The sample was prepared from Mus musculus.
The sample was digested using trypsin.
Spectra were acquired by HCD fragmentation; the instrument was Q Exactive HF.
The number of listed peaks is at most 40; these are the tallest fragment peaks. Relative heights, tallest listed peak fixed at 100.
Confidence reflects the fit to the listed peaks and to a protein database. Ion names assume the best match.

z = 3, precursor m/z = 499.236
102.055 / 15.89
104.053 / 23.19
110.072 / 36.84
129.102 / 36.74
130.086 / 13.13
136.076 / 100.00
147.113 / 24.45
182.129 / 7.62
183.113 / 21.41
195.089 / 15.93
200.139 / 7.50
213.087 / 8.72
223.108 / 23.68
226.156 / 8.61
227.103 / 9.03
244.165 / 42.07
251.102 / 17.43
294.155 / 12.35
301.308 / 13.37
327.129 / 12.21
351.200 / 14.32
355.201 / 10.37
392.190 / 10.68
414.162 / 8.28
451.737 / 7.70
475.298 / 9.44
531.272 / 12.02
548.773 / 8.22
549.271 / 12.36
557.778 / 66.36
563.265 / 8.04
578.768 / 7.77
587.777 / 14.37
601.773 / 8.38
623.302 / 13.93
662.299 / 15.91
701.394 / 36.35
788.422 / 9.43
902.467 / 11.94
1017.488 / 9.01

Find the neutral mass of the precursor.
Applying (m/z − 1.00728) × 3 yields 1494.686 Da.

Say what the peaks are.
147.113 = y1 +K, 475.298 = y4 +TRA, 701.394 = y6 +PE, 351.200 = y6++, 788.422 = y7 +S, 902.467 = y8 +N, 451.737 = y8++, 1017.488 = y9 +D, 557.778 = y10++ +P, 623.302 = y11++ +M, 251.102 = b2 +YS, 129.102 = y1-H2O, 130.086 = y1-NH3, 200.139 = y2-H2O, 548.773 = y10-H2O++, 223.108 = a2, 213.087 = internal PD, 227.103 = internal PE, 327.129 = internal PDN, 414.162 = internal PDNS, 102.055 = Imm-E, 104.053 = Imm-M, 136.076 = Imm-Y

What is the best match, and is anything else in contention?
YSMPDNSPETRAK
How sure: 90%

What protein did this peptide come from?
Tensin-1 (Tns1, E9Q0S6), residues 1593 to 1605.